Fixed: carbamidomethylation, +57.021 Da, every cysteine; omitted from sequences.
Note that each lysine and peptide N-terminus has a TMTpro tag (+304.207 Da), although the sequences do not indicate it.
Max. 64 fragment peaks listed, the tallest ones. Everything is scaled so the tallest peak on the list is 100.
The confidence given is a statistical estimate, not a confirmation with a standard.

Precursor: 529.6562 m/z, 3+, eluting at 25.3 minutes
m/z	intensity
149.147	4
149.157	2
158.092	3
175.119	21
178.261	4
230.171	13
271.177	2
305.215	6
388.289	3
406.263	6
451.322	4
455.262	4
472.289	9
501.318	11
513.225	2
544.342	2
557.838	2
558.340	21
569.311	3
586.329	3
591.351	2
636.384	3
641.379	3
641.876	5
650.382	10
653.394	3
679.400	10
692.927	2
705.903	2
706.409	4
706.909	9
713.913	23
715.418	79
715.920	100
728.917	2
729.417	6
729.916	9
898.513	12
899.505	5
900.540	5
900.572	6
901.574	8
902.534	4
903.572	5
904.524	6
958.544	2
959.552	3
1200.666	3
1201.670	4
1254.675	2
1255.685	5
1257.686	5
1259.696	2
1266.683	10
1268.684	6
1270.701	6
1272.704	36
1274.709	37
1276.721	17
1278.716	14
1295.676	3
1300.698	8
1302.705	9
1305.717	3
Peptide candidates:
#1 TYKNPSLR (prob. 0.99)
Modified residues: only the fixed ones; Elemental formula: C59[13C]14H121N15[15N]4O19; Calculated monoisotopic mass: 1585.9437 Da; Error: +1.9 ppm; Share of listed intensity explained: 17%; Taxon: Mus musculus; Order not fixed by the main ion series: Y2-K3, P5-S6
Annotation:
158.092	y1-NH3
175.119	y1
271.177	y2-NH3
305.215	whole tag
406.263	b1
455.262	y4-NH3
472.289	y4
501.318	b3^2
558.340	b4^2
586.329	y5
591.351	y7^2
641.379	b6-H2O^2
641.876	b6-H2O^2+i
650.382	b6^2

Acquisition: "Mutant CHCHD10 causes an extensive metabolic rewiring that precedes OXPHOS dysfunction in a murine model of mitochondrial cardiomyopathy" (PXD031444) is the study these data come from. The sample was prepared from Mus musculus. Experimental condition: material: heart. enzyme=trypsin. Instrument: Orbitrap Fusion Lumos (fragmentation by HCD).